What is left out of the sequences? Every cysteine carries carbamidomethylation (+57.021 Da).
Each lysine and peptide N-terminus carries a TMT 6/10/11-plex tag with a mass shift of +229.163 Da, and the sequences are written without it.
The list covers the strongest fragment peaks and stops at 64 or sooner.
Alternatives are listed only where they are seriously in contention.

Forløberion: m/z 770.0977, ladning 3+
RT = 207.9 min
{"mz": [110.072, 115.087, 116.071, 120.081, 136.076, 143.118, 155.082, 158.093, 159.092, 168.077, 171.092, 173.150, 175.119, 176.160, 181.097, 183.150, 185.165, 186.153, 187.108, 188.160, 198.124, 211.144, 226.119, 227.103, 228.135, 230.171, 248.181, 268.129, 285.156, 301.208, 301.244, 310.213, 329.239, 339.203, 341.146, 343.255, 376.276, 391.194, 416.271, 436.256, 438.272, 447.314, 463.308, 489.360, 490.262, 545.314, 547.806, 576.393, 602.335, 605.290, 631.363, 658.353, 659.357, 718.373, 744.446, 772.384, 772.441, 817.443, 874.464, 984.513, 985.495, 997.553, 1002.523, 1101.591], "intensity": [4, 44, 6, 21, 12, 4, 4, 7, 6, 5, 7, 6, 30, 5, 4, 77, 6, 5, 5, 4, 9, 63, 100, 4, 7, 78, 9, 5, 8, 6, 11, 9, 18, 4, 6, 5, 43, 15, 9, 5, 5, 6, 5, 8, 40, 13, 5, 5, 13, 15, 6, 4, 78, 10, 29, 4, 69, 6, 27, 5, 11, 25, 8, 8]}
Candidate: VSEGGLPQPLVQGVLDVSER [99%]
Precursor mass error: +3.3 ppm; Bonds covered: 16 of 19
Fragment annotation: y1 = 175.119 | y3 = 391.194 | y4 = 490.262 | y5 = 605.290 | y6 = 718.373 | y7 = 817.443 | y8 = 874.464 | y9 = 1002.523 | y10 = 1101.591 | b1 = 329.239 | b2 = 416.271 | b3 = 545.314 | b4 = 602.335 | b5 = 659.357 | b6 = 772.441 | b8 = 997.553 | y1-NH3 = 158.093 | y9-H2O = 984.513 | y9-NH3 = 985.495 | a1 = 301.244 | a5 = 631.363 | a6 = 744.446 | internal GGL = 228.135 | internal VQG = 285.156 | internal PLV = 310.213 | internal LPQ = 339.203 | internal LPQP = 436.256 | internal QPLV = 438.272 | intact tag = 230.171

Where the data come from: Organism of origin: Emiliania huxleyi. Digestion of the proteins employed trypsin. Precursors were fragmented using HCD; instrument: Q Exactive HF.